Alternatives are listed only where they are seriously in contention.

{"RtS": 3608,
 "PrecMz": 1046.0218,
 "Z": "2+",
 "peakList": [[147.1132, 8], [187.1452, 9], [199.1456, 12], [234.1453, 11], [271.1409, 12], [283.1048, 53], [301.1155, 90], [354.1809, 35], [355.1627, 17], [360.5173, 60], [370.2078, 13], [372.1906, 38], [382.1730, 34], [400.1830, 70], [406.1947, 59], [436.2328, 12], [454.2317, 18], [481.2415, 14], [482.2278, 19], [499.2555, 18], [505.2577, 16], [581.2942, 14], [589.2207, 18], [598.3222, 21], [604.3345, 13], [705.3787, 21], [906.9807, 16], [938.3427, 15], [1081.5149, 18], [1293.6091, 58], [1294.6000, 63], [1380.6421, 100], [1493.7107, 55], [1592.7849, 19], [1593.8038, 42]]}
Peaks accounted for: 147.1132 -> y1, 234.1453 -> y2, 406.1947 -> y4, 505.2577 -> y5, 604.3345 -> y6, 705.3787 -> y7, 1081.5149 -> y10, 1293.6091 -> y12, 1380.6421 -> y13, 1493.7107 -> y14, 1592.7849 -> y15, 301.1155 -> b3, 400.1830 -> b4, 499.2555 -> b5, 598.3222 -> b6, 283.1048 -> b3-H2O, 382.1730 -> b4-H2O, 481.2415 -> b5-H2O, 482.2278 -> b5-NH3, 581.2942 -> b6-NH3, 372.1906 -> a4, 199.1456 -> int VV, 271.1409 -> int GNV, 370.2078 -> int GNVV
Candidate: EGNVVVLSPDNFDTVVDGSK
P(correct): 0.99
Could also be: nothing close
PTMs: none
Calculated monoisotopic mass: 2090.0168 Da
Explained intensity: 72%
Organism: Dictyostelium discoideum
Precursor neutral mass: 2090.029 Da
Cleavage: one end was not made by the enzyme
Residues the ladder does not order: E1-N3, P9-D10, N11-D13, D17-G18

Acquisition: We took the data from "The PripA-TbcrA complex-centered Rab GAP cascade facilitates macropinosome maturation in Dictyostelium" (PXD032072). Sample source (organism): Dictyostelium discoideum. The digest was prepared with trypsin. Mass spectrometer: Q Exactive. Fragmentation method: HCD.